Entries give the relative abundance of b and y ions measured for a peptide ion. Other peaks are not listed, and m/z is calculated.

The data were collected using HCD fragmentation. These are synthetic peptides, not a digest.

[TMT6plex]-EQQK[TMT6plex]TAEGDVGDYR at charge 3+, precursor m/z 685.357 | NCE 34
175.119/6% = y1
338.182/100% = y2
359.213/4% = b1
486.798/4% = b4++
537.321/4% = b5++
572.840/4% = b6++
609.299/10% = y5
615.330/1% = b3
637.361/7% = b7++
665.872/2% = b8++
723.385/24% = b9++
772.920/2% = b10++
781.348/2% = y7
801.430/2% = b11++
848.429/1% = y13++
858.944/44% = b12++
940.476/2% = b13++

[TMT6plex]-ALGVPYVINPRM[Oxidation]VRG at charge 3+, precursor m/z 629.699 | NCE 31
301.207/33% = b1
331.209/6% = y3
366.203/12% = y6++
414.291/21% = b2
471.313/21% = b3
529.300/7% = y9++
570.381/100% = b4
659.358/16% = y11++
737.403/22% = y13++
793.945/18% = y14++
830.497/56% = b6
929.566/29% = b7
1042.650/8% = b8

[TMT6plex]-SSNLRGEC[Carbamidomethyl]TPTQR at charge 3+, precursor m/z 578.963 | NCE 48
175.119/100% = y1
251.143/5% = y4++
303.178/15% = y2
317.202/19% = b1
394.235/11% = b5++
404.234/42% = b2
422.746/6% = b6++
487.267/39% = b7++
501.278/55% = y4
518.277/97% = b3
567.282/25% = b8++
602.326/17% = y5
609.306/10% = y10++
617.806/11% = b9++
631.361/32% = b4
709.844/3% = y12++
762.356/19% = y6
891.399/6% = y7
948.420/31% = y8

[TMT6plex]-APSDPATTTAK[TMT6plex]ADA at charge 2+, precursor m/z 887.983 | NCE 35
301.207/71% = b1
398.260/1% = b2
485.292/4% = b3
588.327/2% = y10++
600.319/100% = b4
704.414/10% = y5
737.883/4% = y13++
750.427/4% = b11++
785.946/1% = b12++
843.459/7% = b13++
1071.552/2% = b9
1078.594/2% = y9
1175.647/48% = y10
1290.674/2% = y11
1377.706/2% = y12
1474.759/14% = y13

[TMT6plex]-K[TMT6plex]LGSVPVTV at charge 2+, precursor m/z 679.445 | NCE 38
219.134/24% = y2
318.202/1% = y3
415.255/14% = y4
422.786/47% = b4++
472.321/100% = b5++
520.847/18% = b6++
570.381/44% = b7++
587.428/7% = b1
620.905/12% = b8++
700.512/3% = b2
757.534/4% = b3
844.566/23% = b4
943.634/27% = b5
1139.755/4% = b7

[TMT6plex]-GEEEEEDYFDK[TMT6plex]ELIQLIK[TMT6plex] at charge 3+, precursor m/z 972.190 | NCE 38
287.192/10% = b1
376.276/100% = y1
416.234/23% = b2
489.360/47% = y2
545.277/21% = b3
602.444/34% = y3
674.319/20% = b4
721.989/79% = y8++
730.502/42% = y4
779.503/7% = y9++
803.362/17% = b5
843.586/26% = y5
853.037/5% = y10++
915.428/13% = b11++
932.405/12% = b6
934.568/24% = y11++
956.671/18% = y6
979.949/37% = b12++
992.082/4% = y12++
1036.491/23% = b13++
1047.432/51% = b7
1056.603/3% = y13++
1085.713/7% = y7
1093.033/16% = b14++
1121.125/3% = y14++
1157.062/20% = b15++
1185.646/3% = y15++
1210.495/8% = b8
1213.604/11% = b16++
1250.167/2% = y16++
1270.146/3% = b17++
1357.563/4% = b9
1442.971/2% = y8
1472.590/17% = b10

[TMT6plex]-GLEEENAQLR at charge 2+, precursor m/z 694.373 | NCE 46
175.119/100% = y1
287.192/41% = b1
288.203/21% = y2
400.276/37% = b2
416.262/6% = y3
487.299/14% = y4
529.318/54% = b3
601.342/13% = y5
658.361/54% = b4
730.384/9% = y6
787.404/44% = b5
859.427/8% = y7
901.446/34% = b6
972.484/9% = b7
988.469/3% = y8
1100.542/1% = b8
1101.553/2% = y9

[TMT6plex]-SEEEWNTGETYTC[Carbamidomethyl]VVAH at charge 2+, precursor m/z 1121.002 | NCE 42
156.077/100% = y1
227.114/34% = y2
317.202/12% = b1
326.182/6% = y3
425.251/1% = y4
446.245/22% = b2
575.287/34% = b3
686.329/4% = y6
704.330/82% = b4
890.409/33% = b5
1004.452/31% = b6
1105.500/10% = b7
1162.521/8% = b8
1291.564/11% = b9
1392.612/4% = b10

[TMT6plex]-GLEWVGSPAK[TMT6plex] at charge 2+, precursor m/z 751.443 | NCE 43
287.192/58% = b1
376.276/51% = y1
400.276/42% = b2
447.313/7% = y2
529.318/100% = b3
544.366/54% = y3
631.398/11% = y4
688.419/35% = y5
715.398/34% = b4
787.488/13% = y6
814.466/11% = b5
871.488/10% = b6
958.520/6% = b7
973.567/4% = y7

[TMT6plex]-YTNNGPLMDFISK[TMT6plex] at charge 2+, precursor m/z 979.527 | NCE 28
376.276/60% = y1
393.234/60% = b1
463.308/100% = y2
494.281/40% = b2
576.392/20% = y3
608.324/20% = b3
722.367/60% = b4
723.460/100% = y4
779.389/40% = b5
838.487/40% = y5
969.528/20% = y6
1179.665/20% = y8
1235.593/60% = b9